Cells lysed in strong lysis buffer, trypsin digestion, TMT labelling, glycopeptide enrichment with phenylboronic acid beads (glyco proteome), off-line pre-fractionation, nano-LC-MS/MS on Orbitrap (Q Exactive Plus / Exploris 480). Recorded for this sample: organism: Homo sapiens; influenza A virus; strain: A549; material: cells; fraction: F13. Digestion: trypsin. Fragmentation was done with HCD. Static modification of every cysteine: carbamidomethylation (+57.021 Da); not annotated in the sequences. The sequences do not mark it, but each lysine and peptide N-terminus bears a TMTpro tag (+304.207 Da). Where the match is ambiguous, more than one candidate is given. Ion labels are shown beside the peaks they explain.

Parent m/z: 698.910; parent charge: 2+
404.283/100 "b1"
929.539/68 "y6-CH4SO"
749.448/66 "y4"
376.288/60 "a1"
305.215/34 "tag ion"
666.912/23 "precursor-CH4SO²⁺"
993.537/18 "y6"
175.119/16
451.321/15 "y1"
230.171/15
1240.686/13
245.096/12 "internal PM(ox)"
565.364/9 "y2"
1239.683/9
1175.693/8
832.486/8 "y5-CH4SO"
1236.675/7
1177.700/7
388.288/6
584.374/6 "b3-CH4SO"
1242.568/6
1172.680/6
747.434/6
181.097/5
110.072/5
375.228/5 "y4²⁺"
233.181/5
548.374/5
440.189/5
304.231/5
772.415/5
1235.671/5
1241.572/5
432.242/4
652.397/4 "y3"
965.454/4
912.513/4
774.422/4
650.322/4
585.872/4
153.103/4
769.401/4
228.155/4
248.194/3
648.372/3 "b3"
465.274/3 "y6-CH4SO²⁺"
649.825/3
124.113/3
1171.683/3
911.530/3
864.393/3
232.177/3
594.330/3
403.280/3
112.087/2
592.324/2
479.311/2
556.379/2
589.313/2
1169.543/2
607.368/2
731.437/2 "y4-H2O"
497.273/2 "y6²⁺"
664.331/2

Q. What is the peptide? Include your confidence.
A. VPM(ox)PSNK
Posterior probability: 98%